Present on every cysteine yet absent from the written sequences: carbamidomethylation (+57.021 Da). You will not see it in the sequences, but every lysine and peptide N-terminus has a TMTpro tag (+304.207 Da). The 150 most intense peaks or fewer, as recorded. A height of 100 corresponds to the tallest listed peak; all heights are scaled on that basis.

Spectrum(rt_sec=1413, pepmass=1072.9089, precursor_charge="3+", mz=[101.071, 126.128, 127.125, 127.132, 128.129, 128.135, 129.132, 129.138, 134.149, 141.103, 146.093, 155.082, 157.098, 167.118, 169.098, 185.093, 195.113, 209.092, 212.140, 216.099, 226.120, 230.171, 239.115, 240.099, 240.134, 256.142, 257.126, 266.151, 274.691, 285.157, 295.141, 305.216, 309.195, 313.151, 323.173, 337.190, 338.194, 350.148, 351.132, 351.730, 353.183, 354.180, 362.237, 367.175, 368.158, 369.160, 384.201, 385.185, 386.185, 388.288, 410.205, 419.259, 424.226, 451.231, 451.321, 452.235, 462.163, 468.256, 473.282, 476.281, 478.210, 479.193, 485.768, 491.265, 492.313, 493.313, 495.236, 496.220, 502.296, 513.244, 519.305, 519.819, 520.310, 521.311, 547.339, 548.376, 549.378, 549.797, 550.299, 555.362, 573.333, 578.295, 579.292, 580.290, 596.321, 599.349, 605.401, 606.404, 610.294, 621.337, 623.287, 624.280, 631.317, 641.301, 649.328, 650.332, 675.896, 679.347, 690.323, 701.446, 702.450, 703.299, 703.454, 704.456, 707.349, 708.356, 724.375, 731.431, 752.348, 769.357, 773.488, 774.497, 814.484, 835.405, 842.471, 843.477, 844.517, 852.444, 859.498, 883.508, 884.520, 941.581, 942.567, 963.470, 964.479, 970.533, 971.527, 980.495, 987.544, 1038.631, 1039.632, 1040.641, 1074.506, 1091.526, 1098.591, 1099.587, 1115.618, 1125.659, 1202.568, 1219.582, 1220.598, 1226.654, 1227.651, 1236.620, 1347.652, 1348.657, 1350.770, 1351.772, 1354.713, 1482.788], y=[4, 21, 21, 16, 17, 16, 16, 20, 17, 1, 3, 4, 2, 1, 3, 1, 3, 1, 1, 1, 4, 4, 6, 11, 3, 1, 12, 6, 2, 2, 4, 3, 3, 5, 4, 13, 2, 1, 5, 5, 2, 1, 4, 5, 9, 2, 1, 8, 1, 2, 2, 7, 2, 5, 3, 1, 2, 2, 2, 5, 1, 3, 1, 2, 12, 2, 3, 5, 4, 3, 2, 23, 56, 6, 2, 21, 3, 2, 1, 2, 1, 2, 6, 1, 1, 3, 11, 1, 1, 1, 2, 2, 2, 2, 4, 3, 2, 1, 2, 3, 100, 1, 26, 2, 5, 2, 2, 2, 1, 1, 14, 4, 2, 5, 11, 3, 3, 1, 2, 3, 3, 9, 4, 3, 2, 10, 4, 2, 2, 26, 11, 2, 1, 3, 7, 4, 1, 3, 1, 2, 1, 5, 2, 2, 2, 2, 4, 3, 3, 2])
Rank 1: GGTPPQQQQQQQQQPGASPPAAPGPK
Estimated confidence: 99%
Modified residues: only the fixed ones
Elemental formula: C126[13C]14H224N38[15N]4O44
Precursor error: +3.6 ppm
Matched intensity: 79%
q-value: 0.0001
Residues the ladder does not order: P4-Q6, P15-A17
Marked peaks:
702.450: y4
520.310: b3
1038.631: y8
703.454: y4 iso1
519.819: y8(2+)
126.128: reporter
127.125: reporter
548.376: y2
129.138: reporter
134.149: reporter
128.129: reporter
128.135: reporter
127.132: reporter
129.132: reporter
773.488: y5
337.190: int. PPAA
257.126: int. QQ
492.313: a3
1039.632: y8 iso1
842.471: b6
605.401: y3
970.533: b7
941.581: y7
385.185: int. QQQ
419.259: b2
1098.591: b8
266.151: int. PPA
521.311: b3 iso1
579.292: int. PPQQQ
1226.654: b9
707.349: int. PPQQQQ
451.231: int. PPQQ
351.730: y4(2+)
313.151: int. PGAS
1350.770: y12
226.120: int. PQ
101.071: imm. Q
155.082: int. PG
774.497: y5 iso1
323.173: int. PPQ
502.296: b3-18
971.527: b7 iso1
1099.587: b8 iso1
362.237: b1
843.477: b6 iso1
513.244: int. QQQQ
549.378: y2 iso1
195.113: int. PP
1354.713: b10
451.321: y1
240.134: int. PAA
169.098: int. PA
1351.772: y12 iso1
305.216: whole tag
1125.659: y9
844.517: y6
599.349: b4-18
410.205: int. PGASP
1040.641: y8 iso2
493.313: a3 iso1
675.896: y12(2+)
1227.651: b9 iso1
704.456: y4 iso2
491.265: int. PPAAPG
157.098: int. SP-28
274.691: y2(2+)
338.194: int. PPAA iso1
353.183: int. GTPP
1482.788: b11
708.356: int. PPQQQQ iso1
606.404: y3 iso1
354.180: int. PQQ
580.290: int. PPQQQ iso1
216.099: int. GAS
167.118: int. PP-28
185.093: int. SP
610.294: int. PQQQQ
141.103: int. PA-28
452.235: int. PPQQ iso1
386.185: int. QQQ iso1

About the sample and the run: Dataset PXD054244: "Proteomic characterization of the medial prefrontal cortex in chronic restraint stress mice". Material from Mus musculus was analysed. Sample conditions: material: medial prefrontal cortex. Enzyme: trypsin. Source instrument: Orbitrap Fusion Lumos.